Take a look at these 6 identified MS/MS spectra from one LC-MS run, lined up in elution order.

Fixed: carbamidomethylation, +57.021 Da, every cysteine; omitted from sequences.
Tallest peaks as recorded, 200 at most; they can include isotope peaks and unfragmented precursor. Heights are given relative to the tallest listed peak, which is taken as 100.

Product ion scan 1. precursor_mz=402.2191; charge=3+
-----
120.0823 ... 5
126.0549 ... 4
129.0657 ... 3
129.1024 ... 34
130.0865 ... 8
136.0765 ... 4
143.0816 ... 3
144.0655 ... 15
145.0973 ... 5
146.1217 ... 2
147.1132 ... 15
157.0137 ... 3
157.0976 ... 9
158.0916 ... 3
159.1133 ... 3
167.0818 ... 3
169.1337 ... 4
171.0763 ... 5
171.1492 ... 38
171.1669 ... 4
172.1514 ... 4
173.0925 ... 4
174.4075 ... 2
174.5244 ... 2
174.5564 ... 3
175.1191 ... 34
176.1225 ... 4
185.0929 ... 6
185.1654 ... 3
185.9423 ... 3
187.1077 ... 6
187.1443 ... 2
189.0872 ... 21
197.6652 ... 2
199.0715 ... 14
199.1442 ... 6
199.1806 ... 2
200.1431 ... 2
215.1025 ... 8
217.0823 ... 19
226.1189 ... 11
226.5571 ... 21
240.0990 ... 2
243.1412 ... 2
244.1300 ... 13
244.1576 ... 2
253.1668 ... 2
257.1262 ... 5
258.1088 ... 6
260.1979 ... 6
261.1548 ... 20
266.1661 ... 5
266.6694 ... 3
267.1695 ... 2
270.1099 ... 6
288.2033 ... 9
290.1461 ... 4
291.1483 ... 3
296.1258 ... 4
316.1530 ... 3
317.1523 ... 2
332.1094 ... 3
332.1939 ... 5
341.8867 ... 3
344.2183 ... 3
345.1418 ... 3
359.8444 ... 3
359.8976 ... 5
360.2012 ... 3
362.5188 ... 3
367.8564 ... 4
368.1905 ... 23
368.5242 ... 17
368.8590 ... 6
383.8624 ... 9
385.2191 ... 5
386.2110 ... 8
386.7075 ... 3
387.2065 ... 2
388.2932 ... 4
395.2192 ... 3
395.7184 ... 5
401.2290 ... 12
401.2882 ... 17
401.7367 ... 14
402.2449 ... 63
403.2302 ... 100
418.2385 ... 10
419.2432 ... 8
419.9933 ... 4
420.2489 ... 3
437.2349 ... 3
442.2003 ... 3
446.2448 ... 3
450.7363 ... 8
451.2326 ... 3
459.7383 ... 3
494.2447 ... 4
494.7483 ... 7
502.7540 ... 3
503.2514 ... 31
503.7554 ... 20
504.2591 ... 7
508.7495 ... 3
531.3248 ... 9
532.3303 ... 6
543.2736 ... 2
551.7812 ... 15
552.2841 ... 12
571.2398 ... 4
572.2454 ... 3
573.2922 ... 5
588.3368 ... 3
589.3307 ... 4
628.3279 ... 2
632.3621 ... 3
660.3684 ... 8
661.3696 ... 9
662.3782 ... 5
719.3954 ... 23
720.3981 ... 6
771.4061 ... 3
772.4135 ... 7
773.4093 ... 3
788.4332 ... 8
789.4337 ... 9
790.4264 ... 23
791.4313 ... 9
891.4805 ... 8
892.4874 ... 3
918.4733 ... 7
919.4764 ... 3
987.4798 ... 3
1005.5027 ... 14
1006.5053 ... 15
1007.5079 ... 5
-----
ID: VVDTASEDKLK
Reliability: confident
Next best: -
Mods: none
Matched intensity: 21%
Backbone bonds with an ion: 8 of 10
Peak annotations: [(129.1024, "y1-H2O"), (130.0865, "y1-NH3"), (147.1132, "y1"), (171.1492, "a2"), (172.1514, "a2 iso1"), (199.1442, "b2"), (260.1979, "y2"), (316.1530, "int. VDT"), (332.1094, "int. SED"), (360.2012, "y6++"), (388.2932, "y3"), (395.7184, "y7++"), (437.2349, "y8-H2O++"), (446.2448, "y8++"), (494.7483, "y9-H2O++"), (573.2922, "b6"), (632.3621, "y5"), (719.3954, "y6"), (720.3981, "y6 iso1"), (790.4264, "y7"), (791.4313, "y7 iso1"), (891.4805, "y8"), (892.4874, "y8 iso1"), (1006.5053, "y9"), (1007.5079, "y9 iso1")]
Likely interfering peptide: VPSEQEIKDR/3 at m/z 400.88, with y1 175.1191, y2 290.1461, y3 418.2385, y4 531.3248, y5 660.3684, y6 788.4332

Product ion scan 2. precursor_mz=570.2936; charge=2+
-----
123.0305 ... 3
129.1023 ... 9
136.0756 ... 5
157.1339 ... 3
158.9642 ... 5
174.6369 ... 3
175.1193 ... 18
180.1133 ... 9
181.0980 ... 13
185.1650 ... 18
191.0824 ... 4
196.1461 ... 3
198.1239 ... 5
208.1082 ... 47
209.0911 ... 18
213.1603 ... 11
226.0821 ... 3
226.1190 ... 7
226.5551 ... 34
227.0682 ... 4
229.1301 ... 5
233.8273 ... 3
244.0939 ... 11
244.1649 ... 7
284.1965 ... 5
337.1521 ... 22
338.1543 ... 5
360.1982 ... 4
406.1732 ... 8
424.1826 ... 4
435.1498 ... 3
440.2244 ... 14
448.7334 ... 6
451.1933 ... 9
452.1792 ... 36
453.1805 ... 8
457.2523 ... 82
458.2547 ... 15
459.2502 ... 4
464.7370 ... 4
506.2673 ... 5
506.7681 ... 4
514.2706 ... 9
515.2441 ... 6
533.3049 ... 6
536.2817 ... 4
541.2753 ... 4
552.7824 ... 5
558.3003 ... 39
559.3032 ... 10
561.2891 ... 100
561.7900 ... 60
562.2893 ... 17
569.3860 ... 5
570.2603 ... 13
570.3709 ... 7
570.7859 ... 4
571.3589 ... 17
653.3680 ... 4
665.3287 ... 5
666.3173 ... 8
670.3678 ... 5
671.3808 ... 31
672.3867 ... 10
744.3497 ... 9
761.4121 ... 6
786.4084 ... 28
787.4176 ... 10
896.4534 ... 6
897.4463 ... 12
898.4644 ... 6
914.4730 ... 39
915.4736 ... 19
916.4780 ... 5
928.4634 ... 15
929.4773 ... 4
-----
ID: QPQDLTPGQR
Reliability: confident
Next best: -
Mods: none
Matched intensity: 71%
Backbone bonds with an ion: 8 of 9
Peak annotations: [(175.1193, "y1"), (198.1239, "a2"), (208.1082, "b2-H2O"), (209.0911, "b2-NH3"), (226.1190, "b2"), (244.0939, "int. QD"), (337.1521, "b3-NH3"), (338.1543, "b3-NH3 iso1"), (360.1982, "y3"), (440.2244, "y4-NH3"), (448.7334, "y8-H2O++"), (451.1933, "b4-H2O"), (452.1792, "b4-NH3"), (453.1805, "b4-NH3 iso1"), (457.2523, "y4"), (458.2547, "y4 iso1"), (506.2673, "y9++"), (506.7681, "y9++ iso1"), (541.2753, "y5-NH3"), (558.3003, "y5"), (559.3032, "y5 iso1"), (561.2891, "parent-H2O++"), (561.7900, "parent-H2O++ iso1"), (562.2893, "parent-H2O++ iso2"), (653.3680, "y6-H2O"), (665.3287, "b6-H2O"), (666.3173, "b6-NH3"), (671.3808, "y6"), (672.3867, "y6 iso1"), (786.4084, "y7"), (787.4176, "y7 iso1"), (896.4534, "y8-H2O"), (897.4463, "y8-NH3"), (914.4730, "y8"), (915.4736, "y8 iso1"), (916.4780, "y8 iso2")]
Likely interfering peptide: VIALTQHCAK/2 at m/z 570.81, with b2 213.1603, b3 284.1965, y4 515.2441, y6 744.3497, y8 928.4634

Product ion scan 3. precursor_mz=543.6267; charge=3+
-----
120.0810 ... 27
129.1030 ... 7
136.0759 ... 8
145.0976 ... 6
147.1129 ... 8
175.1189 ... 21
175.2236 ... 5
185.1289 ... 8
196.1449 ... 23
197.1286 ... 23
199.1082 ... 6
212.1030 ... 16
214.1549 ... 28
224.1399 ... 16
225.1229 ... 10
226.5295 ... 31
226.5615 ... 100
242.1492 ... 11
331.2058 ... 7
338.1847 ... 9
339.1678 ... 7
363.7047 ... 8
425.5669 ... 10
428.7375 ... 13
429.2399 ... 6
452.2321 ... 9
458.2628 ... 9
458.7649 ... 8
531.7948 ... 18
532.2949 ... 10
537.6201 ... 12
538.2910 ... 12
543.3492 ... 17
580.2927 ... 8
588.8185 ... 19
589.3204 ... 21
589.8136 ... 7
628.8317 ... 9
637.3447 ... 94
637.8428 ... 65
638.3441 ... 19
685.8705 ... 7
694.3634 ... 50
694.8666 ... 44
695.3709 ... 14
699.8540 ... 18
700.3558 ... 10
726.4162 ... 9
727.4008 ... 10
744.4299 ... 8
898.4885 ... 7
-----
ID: QLNPNFTAPARPFR
Reliability: fairly confident
Next best: -
Mods: none
Matched intensity: 59%
Backbone bonds with an ion: 6 of 13
Peak annotations: [(120.0810, "imm F"), (175.1189, "y1"), (212.1030, "int. NP"), (214.1549, "a2"), (224.1399, "b2-H2O"), (225.1229, "b2-NH3"), (242.1492, "b2"), (338.1847, "b3-H2O"), (339.1678, "b3-NH3"), (363.7047, "y6-NH3++"), (458.2628, "y8++"), (458.7649, "y8++ iso1"), (531.7948, "y9++"), (532.2949, "y9++ iso1"), (537.6201, "parent-H2O+++"), (588.8185, "y10++"), (589.3204, "y10++ iso1"), (628.8317, "y11-NH3++"), (637.3447, "y11++"), (637.8428, "y11++ iso1"), (638.3441, "y11++ iso2"), (694.3634, "y12++"), (694.8666, "y12++ iso1"), (695.3709, "y12++ iso2"), (898.4885, "y8-NH3")]

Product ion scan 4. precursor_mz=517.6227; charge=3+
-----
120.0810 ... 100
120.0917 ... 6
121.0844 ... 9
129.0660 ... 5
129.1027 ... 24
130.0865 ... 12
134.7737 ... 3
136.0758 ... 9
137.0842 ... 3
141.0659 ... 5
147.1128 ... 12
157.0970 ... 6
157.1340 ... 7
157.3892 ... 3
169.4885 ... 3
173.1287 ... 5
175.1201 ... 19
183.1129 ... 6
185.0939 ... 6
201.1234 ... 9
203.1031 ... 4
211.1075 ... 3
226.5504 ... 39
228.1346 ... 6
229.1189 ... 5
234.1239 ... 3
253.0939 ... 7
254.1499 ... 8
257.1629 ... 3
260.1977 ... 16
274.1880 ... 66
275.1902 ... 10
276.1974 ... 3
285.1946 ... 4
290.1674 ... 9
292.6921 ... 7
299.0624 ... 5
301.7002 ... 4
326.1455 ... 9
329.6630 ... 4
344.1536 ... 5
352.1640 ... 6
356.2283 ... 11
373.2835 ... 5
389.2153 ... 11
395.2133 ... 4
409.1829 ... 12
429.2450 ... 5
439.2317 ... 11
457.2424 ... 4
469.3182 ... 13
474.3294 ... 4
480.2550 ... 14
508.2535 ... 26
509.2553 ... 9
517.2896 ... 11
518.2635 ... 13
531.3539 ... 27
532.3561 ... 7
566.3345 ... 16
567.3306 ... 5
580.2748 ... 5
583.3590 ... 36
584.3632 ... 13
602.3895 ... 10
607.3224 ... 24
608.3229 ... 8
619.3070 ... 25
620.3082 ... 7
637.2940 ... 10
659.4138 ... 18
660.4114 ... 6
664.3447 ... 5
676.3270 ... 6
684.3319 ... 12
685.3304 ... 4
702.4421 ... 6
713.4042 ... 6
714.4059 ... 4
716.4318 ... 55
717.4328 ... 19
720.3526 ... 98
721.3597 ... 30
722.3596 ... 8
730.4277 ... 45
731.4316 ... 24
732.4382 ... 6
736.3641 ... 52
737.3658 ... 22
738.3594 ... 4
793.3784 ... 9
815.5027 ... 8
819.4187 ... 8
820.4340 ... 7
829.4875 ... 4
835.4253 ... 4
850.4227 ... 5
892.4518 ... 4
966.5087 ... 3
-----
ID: GVDHVVEVGGAGTILK
Reliability: confident
Next best: -
Mods: none
Matched intensity: 32%
Backbone bonds with an ion: 13 of 15
Peak annotations: [(129.1027, "a2"), (130.0865, "y1-NH3"), (147.1128, "y1"), (157.0970, "b2"), (260.1977, "y2"), (292.6921, "y6-H2O++"), (301.7002, "y6++"), (352.1640, "int. VDH"), (373.2835, "y3"), (409.1829, "b4"), (474.3294, "y4"), (480.2550, "a5"), (508.2535, "b5"), (509.2553, "b5 iso1"), (531.3539, "y5"), (532.3561, "y5 iso1"), (602.3895, "y6"), (607.3224, "b6"), (608.3229, "b6 iso1"), (659.4138, "y7"), (660.4114, "y7 iso1"), (716.4318, "y8"), (717.4328, "y8 iso1"), (736.3641, "b7"), (737.3658, "b7 iso1"), (815.5027, "y9"), (835.4253, "b8"), (892.4518, "b9")]
Likely interfering peptide: KGVAINFVTTEDVR/3 at m/z 516.95, with y1 175.1201, y2 274.1880, b3 285.1946, b4 356.2283, y3 389.2153, b5 469.3182, b6 583.3590, y5 619.3070, y6 720.3526, b7 730.4277, y7 819.4187

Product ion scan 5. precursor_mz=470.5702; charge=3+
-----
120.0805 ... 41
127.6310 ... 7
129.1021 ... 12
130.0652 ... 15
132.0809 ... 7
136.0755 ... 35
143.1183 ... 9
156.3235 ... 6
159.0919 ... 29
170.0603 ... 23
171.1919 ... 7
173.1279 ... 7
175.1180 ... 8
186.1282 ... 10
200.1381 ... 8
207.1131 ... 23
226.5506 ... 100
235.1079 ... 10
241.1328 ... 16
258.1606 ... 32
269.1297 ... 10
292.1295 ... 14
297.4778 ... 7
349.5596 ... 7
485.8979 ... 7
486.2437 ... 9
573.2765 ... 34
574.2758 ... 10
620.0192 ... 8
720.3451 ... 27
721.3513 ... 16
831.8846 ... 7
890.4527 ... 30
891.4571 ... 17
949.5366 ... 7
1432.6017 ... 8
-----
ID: WVAYGLFSSHSR
Reliability: fairly confident
Next best: -
Mods: none
Matched intensity: 54%
Backbone bonds with an ion: 5 of 11
Peak annotations: [(120.0805, "imm F"), (136.0755, "imm Y"), (159.0919, "imm W"), (175.1180, "y1"), (207.1131, "int. AY-CO"), (235.1079, "int. AY"), (258.1606, "a2"), (292.1295, "int. AYG"), (486.2437, "y4"), (573.2765, "y5"), (574.2758, "y5 iso1"), (720.3451, "y6"), (721.3513, "y6 iso1"), (890.4527, "y8"), (891.4571, "y8 iso1")]

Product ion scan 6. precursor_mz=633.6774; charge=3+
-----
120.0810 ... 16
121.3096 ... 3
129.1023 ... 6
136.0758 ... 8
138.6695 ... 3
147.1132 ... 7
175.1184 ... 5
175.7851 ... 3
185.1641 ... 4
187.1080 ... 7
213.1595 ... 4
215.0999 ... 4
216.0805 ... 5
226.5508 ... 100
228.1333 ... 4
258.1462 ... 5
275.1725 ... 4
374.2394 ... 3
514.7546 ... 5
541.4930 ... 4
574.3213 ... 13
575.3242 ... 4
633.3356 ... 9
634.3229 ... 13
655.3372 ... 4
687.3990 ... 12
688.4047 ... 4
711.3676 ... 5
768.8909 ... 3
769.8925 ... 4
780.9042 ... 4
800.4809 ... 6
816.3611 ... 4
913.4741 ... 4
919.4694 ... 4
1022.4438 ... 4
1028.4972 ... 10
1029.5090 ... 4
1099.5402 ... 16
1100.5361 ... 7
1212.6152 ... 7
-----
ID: [+42.0106]-GKSQSKLSPEQLADLQK
Reliability: fairly confident
Next best: -
Mods: acetylation on the N-terminus
Matched intensity: 19%
Backbone bonds with an ion: 5 of 16
Peak annotations: [(129.1023, "y1-H2O"), (147.1132, "y1"), (228.1333, "b2"), (258.1462, "y2-NH3"), (275.1725, "y2"), (574.3213, "y5"), (575.3242, "y5 iso1"), (687.3990, "y6"), (688.4047, "y6 iso1"), (1212.6152, "b11")]

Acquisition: The sample is from Fomitopsis pinicola. Enzymatic digestion was performed using trypsin. Spectra were acquired on Orbitrap Exploris 480.